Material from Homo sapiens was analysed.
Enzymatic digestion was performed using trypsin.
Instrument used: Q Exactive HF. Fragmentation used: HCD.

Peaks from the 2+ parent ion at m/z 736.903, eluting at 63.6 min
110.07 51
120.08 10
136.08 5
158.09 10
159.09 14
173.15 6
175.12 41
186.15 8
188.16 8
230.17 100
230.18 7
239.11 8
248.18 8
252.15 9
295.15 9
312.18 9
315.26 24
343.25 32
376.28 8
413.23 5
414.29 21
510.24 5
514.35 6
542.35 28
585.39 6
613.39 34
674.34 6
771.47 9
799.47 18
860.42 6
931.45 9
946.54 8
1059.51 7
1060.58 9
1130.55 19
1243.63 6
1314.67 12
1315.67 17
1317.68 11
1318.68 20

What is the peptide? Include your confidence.
(tmt)-LAQAWFNTHR
P(correct): 99%
Other contenders: none

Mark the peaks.
175.12 [y1] | 312.18 [y2] | 413.23 [y3] | 674.34 [y5] | 860.42 [y6] | 931.45 [y7] | 1059.51 [y8] | 1130.55 [y9] | 343.25 [b1] | 414.29 [b2] | 542.35 [b3] | 613.39 [b4] | 799.47 [b5] | 946.54 [b6] | 1060.58 [b7] | 158.09 [y1-NH3] | 295.15 [y2-NH3] | 510.24 [y4-NH3] | 315.26 [a1] | 514.35 [a3] | 585.39 [a4] | 771.47 [a5] | 239.11 [internal TH] | 110.07 [imm H] | 120.08 [imm F] | 159.09 [imm W] | 230.17 [intact tag]

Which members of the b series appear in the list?
b1, b2, b3, b4, b5, b6 and b7.